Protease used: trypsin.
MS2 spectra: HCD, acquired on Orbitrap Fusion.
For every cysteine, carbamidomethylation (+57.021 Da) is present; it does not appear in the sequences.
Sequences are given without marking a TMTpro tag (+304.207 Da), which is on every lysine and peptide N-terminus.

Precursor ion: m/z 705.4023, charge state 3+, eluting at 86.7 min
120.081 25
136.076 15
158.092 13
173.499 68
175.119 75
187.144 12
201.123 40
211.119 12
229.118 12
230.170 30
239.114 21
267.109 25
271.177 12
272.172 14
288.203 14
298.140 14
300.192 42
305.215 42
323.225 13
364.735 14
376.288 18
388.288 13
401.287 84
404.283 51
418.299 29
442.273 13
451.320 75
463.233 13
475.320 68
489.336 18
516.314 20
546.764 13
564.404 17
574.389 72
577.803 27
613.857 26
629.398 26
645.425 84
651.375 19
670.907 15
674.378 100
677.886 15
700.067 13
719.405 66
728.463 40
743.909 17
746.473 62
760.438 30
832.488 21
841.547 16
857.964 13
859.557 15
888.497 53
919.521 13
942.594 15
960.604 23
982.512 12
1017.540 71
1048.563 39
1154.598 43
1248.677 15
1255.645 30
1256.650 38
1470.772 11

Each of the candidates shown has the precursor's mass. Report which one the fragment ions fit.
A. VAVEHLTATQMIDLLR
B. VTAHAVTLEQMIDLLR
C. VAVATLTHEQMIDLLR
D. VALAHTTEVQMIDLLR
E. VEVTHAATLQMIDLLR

Candidate C, VAVATLTHEQMIDLLR.

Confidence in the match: confident
Explained peaks:
ion	m/z
y3	401.287
b4	645.425
y1	175.119
b3	574.389
y8	1017.540
b2	475.320
b5	746.473
y7	888.497
b1	404.283
y9	1154.598
intact tag	305.215
b5-H2O	728.463
int ID-CO	201.123
y10 iso1	1256.650
y10	1255.645
y6	760.438
y9²⁺	577.803
b9²⁺	613.857
y5	629.398
int HE	267.109
b7	960.604
int TH	239.114
y4	516.314
a1	376.288
b6-H2O	841.547
b7-H2O	942.594
b6	859.557
b10²⁺	677.886
y2	288.203
y1-NH3	158.092
int ID	229.118
y2-NH3	271.177
int TH-CO	211.119